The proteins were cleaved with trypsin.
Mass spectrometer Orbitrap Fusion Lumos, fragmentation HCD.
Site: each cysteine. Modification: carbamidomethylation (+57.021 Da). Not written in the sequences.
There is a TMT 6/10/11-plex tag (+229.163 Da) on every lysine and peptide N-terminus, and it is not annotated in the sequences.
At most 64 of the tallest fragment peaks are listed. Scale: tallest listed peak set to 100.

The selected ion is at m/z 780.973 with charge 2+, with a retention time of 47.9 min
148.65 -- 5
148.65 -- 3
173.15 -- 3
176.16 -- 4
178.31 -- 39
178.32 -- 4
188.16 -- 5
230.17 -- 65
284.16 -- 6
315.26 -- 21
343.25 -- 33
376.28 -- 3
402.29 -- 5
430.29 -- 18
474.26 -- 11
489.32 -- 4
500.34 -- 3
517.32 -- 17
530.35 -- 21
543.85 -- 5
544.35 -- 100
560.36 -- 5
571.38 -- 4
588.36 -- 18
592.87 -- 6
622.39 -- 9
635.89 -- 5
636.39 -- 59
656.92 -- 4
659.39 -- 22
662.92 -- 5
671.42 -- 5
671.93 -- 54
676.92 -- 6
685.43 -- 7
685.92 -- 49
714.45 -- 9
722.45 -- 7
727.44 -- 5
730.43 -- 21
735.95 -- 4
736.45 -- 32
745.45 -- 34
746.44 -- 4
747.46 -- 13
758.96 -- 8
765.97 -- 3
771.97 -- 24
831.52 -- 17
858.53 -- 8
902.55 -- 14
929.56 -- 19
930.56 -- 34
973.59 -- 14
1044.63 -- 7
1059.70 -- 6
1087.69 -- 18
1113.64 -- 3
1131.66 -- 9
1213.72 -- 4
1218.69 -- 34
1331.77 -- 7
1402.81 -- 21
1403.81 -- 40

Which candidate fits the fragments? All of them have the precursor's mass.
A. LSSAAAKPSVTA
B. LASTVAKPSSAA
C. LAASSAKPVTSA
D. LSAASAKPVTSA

Selected: A, LSSAAAKPSVTA.

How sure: 0.99
Matched peaks:
- y5, 474.26
- y6, 831.52
- y7, 902.55
- y8, 973.59
- y9, 1044.63
- y10, 1131.66
- y11, 1218.69
- b1, 343.25
- b2, 430.29
- b3, 517.32
- b4, 588.36
- b5, 659.39
- b6, 730.43
- b7, 1087.69
- b7++, 544.35
- b8++, 592.87
- b9++, 636.39
- b10++, 685.92
- b11++, 736.45
- y10-H2O, 1113.64
- b10-H2O++, 676.92
- b11-H2O++, 727.44
- a1, 315.26
- a2, 402.29
- a3, 489.32
- a4, 560.36
- a7, 1059.70
- precursor-H2O++, 771.97
- PSV internal, 284.16
- AAK internal, 500.34
- AAAK internal, 571.38
- intact tag, 230.17